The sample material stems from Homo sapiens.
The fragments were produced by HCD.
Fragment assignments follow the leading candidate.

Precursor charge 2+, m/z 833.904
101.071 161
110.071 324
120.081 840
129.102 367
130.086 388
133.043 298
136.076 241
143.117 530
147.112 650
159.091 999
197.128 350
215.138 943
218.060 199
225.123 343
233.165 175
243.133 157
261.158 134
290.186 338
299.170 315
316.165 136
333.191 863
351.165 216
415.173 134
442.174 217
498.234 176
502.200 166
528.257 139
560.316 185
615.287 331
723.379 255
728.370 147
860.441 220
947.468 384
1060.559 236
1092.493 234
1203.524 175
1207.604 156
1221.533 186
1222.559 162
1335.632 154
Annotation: y_1 at 147.11, y_2 at 333.19, y_4 at 560.32, y_5 at 723.38, y_6 at 860.44, y_7 at 947.47, y_8 at 1060.56, b_2 at 243.13, b_10 at 1221.53, y_1-H2O at 129.10, y_1-NH3 at 130.09, y_2-NH3 at 316.17, b_2-H2O at 225.12, b_4-H2O at 442.17, b_10-H2O at 1203.52, a_2 at 215.14, GC[Carbamidomethyl] internal at 218.06, FL-CO internal at 233.17, FL internal at 261.16, HYN internal at 415.17, SHYN internal at 502.20, HYNI internal at 528.26, immonium H at 110.07, immonium F at 120.08, immonium C(cam) at 133.04, immonium Y at 136.08, immonium W at 159.09
What it could be: {"ELGC[Carbamidomethyl]FLSHYNIWK": "almost certain, 99%"}
Modified residues: carbamidomethylation on C4 | Formula: C78H111N19O20S | Calculated monoisotopic mass: 1665.7973 Da | Backbone bonds with an ion: 9 of 12 | Source protein: Procollagen galactosyltransferase 1 (COLGALT1, Q8NBJ5) | Protein's organism: Homo sapiens | Residues the ladder does not order: E1-L2, G3-F5